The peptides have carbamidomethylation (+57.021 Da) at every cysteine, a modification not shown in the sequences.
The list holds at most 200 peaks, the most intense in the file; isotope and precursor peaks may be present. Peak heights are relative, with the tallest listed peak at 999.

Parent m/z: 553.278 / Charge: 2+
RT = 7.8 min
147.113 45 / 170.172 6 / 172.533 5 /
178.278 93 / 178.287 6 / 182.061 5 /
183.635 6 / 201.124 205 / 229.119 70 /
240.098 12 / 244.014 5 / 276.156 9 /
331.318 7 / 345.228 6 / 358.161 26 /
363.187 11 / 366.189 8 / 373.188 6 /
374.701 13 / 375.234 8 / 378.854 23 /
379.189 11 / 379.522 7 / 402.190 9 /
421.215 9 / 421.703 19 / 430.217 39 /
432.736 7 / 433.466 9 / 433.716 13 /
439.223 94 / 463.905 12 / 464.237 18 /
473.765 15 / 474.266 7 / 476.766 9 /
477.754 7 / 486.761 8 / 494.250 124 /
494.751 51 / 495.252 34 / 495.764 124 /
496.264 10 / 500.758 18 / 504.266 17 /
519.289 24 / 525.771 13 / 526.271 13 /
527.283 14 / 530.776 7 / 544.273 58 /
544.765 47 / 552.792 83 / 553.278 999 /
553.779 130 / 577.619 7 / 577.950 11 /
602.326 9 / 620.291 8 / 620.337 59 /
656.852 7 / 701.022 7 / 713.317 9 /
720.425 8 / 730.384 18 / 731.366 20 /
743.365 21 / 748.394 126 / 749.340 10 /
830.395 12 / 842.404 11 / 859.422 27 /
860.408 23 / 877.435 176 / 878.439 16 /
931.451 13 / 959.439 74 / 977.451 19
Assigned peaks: 147.113 y1 +K | 276.156 y2 +E | 363.187 y3 +S | 519.289 y4 +R | 620.337 y5 +T | 748.394 y6 +Q | 374.701 y6 2+ | 877.435 y7 +E | 439.223 y7 2+ | 495.764 y8 2+ +L | 229.119 b2 +DL | 358.161 b3 +E | 743.365 b6 +QTR | 830.395 b7 +S | 959.439 b8 +E | 602.326 y5-H2O | 730.384 y6-H2O | 731.366 y6-NH3 | 366.189 y6-NH3 2+ | 859.422 y7-H2O | 860.408 y7-NH3 | 430.217 y7-H2O 2+ | 486.761 y8-H2O 2+ | 201.124 a2 | 931.451 a8 | 544.273 precursor-H2O 2+ | 544.765 precursor-NH3 2+ | 553.278 precursor 2+ | 496.264 y8 2+ isotope | 553.779 precursor 2+ isotope | 878.439 y7 isotope
Likeliest peptide: DLEQTRSEK
Estimated confidence: high, 99%
PTMs: none | Elemental formula: C44H76N14O19 | Theoretical neutral mass: 1104.5411 Da | Explained intensity: 76% | Neutral mass: 1104.541 Da | Order not fixed by the main ion series: none

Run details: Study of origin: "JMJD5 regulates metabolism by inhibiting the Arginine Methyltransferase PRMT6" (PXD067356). The study covers Homo sapiens and Mus musculus. Sample details: genotype: JMJD5 catalytically dead mutant. Proteins were cut into peptides with trypsin. MS2 spectra: HCD, acquired on Orbitrap Fusion Lumos.